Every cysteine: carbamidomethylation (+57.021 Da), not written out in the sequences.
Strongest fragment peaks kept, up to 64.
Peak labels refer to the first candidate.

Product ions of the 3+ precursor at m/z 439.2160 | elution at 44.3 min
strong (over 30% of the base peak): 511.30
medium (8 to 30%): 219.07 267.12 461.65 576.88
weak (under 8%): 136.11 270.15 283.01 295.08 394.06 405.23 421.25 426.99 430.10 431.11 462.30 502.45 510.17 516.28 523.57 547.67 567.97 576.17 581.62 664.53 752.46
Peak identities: 511.30 -> y8++; 576.88 -> y9++; 267.12 -> a2; 461.65 -> y7++; 295.08 -> b2; 502.45 -> y8-H2O++; 270.15 -> y2; 567.97 -> y9-H2O++
Best candidate: YMVIR[+10.0083]EDEDK[+8.0142] (very high, 99%)
Chemical formula: C43[13C]12H88N8[15N]6O20S; Monoisotopic mass: 1314.6245 Da; Error: +1.3 ppm; Matched intensity: 81%; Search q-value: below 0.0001; Protein match: Small ribosomal subunit protein bS6 (rpsF, A6QE47); Position in protein: 89-98; Organism: Staphylococcus aureus; Observed mass: 1314.626 Da

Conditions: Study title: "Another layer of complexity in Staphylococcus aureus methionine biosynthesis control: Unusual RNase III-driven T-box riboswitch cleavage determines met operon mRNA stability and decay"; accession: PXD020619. Derived from Staphylococcus aureus subsp. aureus str. Newman. Protease for the digest: trypsin. Fragmentation technique: CID. Fragments were measured at unit resolution, so match them within 0.5 m/z.